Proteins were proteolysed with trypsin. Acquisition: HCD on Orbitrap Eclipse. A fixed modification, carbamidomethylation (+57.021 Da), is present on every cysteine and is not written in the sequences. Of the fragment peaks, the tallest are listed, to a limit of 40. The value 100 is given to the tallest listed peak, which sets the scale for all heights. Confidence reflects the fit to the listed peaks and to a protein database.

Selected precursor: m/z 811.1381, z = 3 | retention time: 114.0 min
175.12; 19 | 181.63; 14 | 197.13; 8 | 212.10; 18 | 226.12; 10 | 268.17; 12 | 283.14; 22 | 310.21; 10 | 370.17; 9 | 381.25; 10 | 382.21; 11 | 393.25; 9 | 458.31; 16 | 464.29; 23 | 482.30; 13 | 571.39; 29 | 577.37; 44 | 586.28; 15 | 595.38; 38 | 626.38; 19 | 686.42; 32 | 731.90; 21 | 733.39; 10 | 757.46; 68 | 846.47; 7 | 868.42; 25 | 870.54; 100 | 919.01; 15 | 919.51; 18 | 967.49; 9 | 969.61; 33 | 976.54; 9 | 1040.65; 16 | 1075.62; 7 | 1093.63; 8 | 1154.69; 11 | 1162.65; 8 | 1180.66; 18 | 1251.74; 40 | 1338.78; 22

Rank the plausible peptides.
APVITIPQSSVSPNAVIADLGLIR
Confidence: very high

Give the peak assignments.
y1 175.12 | internal PV 197.13 | internal PN 212.10 | internal PQ 226.12 | b3 268.17 | internal PNA 283.14 | internal PVI 310.21 | internal SPNA 370.17 | b4 381.25 | internal PNAV 382.21 | y4 458.31 | b5-H2O 464.29 | b5 482.30 | y5 571.39 | b6-H2O 577.37 | internal PQSSVS 586.28 | b6 595.38 | y12(2+) 626.38 | y6 686.42 | y7 757.46 | y8 870.54 | y18(2+) 919.01 | y18(2+) M+1 919.51 | y9 969.61 | b10-H2O 976.54 | y10 1040.65 | b11-H2O 1075.62 | b11 1093.63 | y11 1154.69 | b12-H2O 1162.65 | b12 1180.66 | y12 1251.74 | y13 1338.78

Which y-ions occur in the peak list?
y1, y4, y5, y6, y7, y8, y9, y10, y11, y12, y13 and y18.